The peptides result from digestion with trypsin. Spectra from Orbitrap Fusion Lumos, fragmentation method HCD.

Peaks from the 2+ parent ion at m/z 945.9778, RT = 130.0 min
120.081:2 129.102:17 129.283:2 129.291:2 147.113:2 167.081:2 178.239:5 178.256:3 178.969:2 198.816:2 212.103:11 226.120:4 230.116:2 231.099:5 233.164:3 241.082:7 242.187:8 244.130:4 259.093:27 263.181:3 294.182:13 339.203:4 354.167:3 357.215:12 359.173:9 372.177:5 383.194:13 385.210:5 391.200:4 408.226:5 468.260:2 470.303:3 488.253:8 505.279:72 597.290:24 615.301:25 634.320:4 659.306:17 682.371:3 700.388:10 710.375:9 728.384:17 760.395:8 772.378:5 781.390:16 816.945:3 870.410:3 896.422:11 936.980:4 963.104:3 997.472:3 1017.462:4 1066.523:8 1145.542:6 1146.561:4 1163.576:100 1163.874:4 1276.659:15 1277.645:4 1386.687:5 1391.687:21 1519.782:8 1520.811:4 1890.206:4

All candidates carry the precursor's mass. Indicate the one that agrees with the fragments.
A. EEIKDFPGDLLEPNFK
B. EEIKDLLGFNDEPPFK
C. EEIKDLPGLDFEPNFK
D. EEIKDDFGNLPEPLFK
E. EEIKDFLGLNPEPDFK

Option C: EEIKDLPGLDFEPNFK. Ion types: b and y; matched: 15 for A, 12 for B, 19 for C, 10 for D and 10 for E.

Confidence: 0.99
Peak annotations: 120.081 immonium F; 129.102 y1-H2O; 147.113 y1; 212.103 PN internal; 231.099 a2; 241.082 b2-H2O; 242.187 IK internal; 244.130 KD internal; 259.093 b2; 294.182 y2; 354.167 b3-H2O; 357.215 IKD internal; 359.173 PNF internal; 372.177 b3; 383.194 DLPG internal; 391.200 y3-NH3; 408.226 y3; 488.253 y4-NH3; 505.279 y4; 597.290 b5-H2O; 615.301 b5; 634.320 y5; 659.306 PGLDFE internal; 700.388 a6; 710.375 b6-H2O; 728.384 b6; 760.395 y13²⁺; 781.390 y6; 816.945 y14²⁺; 896.422 y7; 936.980 p-H2O²⁺; 1066.523 y9; 1163.576 y10; 1276.659 y11; 1386.687 b12; 1391.687 y12; 1519.782 y13